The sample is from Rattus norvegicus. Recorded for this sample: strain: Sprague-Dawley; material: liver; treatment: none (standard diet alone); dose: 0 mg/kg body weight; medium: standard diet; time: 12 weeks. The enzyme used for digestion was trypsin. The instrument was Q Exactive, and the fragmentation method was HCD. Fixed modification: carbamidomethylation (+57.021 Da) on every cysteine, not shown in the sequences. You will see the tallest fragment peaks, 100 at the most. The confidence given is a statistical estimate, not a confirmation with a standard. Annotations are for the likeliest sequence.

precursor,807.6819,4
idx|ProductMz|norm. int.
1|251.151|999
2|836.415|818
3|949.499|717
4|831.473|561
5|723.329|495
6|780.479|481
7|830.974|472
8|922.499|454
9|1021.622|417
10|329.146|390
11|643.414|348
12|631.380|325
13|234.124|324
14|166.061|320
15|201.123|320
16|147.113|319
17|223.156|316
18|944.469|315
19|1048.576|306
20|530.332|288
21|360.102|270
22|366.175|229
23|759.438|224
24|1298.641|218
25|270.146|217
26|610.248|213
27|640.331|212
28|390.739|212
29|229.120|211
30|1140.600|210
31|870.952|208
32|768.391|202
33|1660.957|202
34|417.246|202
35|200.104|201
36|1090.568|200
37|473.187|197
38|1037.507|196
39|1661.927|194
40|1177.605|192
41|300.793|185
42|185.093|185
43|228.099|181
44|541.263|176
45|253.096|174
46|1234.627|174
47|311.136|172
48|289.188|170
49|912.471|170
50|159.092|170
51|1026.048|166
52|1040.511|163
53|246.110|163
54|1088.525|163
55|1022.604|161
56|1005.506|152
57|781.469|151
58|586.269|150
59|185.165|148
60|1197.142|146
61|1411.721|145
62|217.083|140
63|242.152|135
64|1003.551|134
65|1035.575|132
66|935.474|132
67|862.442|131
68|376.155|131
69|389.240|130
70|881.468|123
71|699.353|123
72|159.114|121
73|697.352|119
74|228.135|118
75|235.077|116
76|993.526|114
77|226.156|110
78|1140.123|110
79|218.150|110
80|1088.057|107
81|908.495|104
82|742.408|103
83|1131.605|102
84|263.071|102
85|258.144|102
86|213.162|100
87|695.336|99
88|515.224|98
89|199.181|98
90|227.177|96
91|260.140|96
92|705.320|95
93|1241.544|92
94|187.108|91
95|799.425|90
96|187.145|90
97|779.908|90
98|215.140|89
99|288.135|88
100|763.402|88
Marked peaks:
y1+ 147.113
internal SV-CO 159.114
internal LV-CO 185.165
internal SV 187.108
internal LL-CO 199.181
internal QA 200.104
y2-NH3+ 201.123
internal LV 213.162
y2+ 218.150
a2+ 223.156
internal PK 226.156
internal LL 227.177
internal AVG 228.135
internal DL 229.120
internal M[Oxidation]S 235.077
internal IQ 242.152
b2+ 251.151
y3+ 289.188
internal DED 360.102
b3+ 366.175
y7++ 390.739
y4+ 417.246
internal DEDL 473.187
y5+ 530.332
internal PKDEA 541.263
b5+ 610.248
internal PKDEAV 640.331
y6+ 643.414
a6+ 695.336
b6-H2O+ 705.320
b6+ 723.329
y7+ 780.479
y16++ 830.974
y16++ M+1 831.473
b7+ 836.415
b24+++ 862.442
b8+ 949.499
y10+ 1021.622
y20++ 1026.048
b9+ 1048.576
y21++ 1090.568
y22-NH3++ 1131.605
y22++ 1140.123
b10+ 1177.605
b11+ 1234.627
y16+ 1660.957
Hits:
1) LHDEDLLLVEGM[Oxidation]SVPKDEAVGALHLIQAAK (99%)
Modified residues: oxidation on M12
Theoretical neutral mass: 3226.6908 Da
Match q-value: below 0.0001
Protein's organism: Rattus norvegicus
Observed mass: 3226.698 Da
Order not shown by the fragments: L1-H2, E4-D5, M12-V14, P15-V20, G21-L23
Apparently also in the isolation window: SGTTWM[Oxidation]SEILDM[Oxidation]IYQGGKLEK, 3+, precursor 807.05. Ions: b3+ 246.110, y3+ 389.240, y6+ 631.380, y7+ 759.438, y8+ 922.499